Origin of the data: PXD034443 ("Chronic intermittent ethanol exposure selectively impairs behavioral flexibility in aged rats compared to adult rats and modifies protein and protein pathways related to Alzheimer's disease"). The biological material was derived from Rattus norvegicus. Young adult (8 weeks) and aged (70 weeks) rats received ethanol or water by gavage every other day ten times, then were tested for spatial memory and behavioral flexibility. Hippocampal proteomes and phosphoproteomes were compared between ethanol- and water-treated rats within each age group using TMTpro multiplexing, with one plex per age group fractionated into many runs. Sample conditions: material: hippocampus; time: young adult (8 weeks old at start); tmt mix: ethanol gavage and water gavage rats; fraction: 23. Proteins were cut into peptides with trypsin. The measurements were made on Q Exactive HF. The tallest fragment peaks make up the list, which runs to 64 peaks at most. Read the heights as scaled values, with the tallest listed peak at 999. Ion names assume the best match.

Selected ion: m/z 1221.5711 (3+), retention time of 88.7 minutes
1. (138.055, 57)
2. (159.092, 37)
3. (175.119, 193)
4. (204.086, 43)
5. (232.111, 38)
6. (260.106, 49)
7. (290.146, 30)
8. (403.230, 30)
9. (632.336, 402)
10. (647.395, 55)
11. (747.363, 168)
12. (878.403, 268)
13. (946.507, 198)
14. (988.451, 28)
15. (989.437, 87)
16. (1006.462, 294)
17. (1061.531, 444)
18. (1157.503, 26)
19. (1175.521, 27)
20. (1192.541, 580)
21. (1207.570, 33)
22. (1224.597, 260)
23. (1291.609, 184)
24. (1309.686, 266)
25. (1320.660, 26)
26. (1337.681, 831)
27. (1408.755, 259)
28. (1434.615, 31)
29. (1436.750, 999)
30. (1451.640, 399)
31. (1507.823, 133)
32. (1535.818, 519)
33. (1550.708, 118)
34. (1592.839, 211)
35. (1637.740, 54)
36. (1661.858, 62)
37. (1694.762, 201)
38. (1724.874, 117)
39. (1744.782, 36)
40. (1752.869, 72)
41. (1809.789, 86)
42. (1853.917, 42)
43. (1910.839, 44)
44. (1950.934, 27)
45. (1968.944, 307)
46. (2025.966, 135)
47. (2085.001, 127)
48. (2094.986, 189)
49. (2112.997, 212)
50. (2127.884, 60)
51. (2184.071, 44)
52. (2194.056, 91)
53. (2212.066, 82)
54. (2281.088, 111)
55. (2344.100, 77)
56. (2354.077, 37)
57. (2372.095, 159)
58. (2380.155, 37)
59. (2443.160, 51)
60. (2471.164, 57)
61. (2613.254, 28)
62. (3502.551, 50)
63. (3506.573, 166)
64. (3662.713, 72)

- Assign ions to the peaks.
  175.12: y1 +R, 290.15: y2 +D, 403.23: y3 +L, 632.34: y6 +TGA, 747.36: y7 +D, 878.40: y8 +M, 1006.46: y9 +Q, 1192.54: y10 +W, 1291.61: y11 +V, 1451.64: y12 +C[+57.0215], 1550.71: y13 +V, 1637.74: y14 +S, 1694.76: y15 +G, 1809.79: y16 +D, 1910.84: y17 +T, 2127.88: y19 +GC[+57.0215], 647.40: b2 +[+304.2071]-WR, 946.51: b5 +PSD, 1061.53: b6 +D, 1224.60: b7 +Y, 1337.68: b8 +L, 1436.75: b9 +V, 1535.82: b10 +V, 1592.84: b11 +G, 1752.87: b12 +C[+57.0215], 1853.92: b13 +T, 1968.94: b14 +D, 2025.97: b15 +G, 2113.00: b16 +S, 2212.07: b17 +V, 2372.10: b18 +C[+57.0215], 2471.16: b19 +V, 1744.78: b28(2+), 988.45: y9-H2O, 989.44: y9-NH3, 1175.52: y10-NH3, 1434.62: y12-NH3, 1207.57: b7-NH3, 1320.66: b8-NH3, 1950.93: b14-H2O, 2094.99: b16-H2O, 2194.06: b17-H2O, 2354.08: b18-H2O, 1309.69: a8, 1408.76: a9, 1507.82: a10, 1724.87: a12, 2085.00: a16, 2184.07: a17, 2344.10: a18, 2443.16: a19, 3662.71: p, 232.11: VC[+57.0215]-CO internal, 260.11: VC[+57.0215] internal, 159.09: imm W

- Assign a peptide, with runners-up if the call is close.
  [+304.2071]-WRPSDDYLVVGC[+57.0215]TDGSVC[+57.0215]VWQMDTGALDR
Confidence: 0.95
Runners-up: n/a

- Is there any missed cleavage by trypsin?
  Missed sites: 0.

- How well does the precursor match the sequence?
  We calculate m/z 1221.5714, so the error is -0.3 ppm.

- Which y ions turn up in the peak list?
  y1, y2, y3, y6, y7, y8, y9, y10, y11, y12, y13, y14, y15, y16, y17 and y19.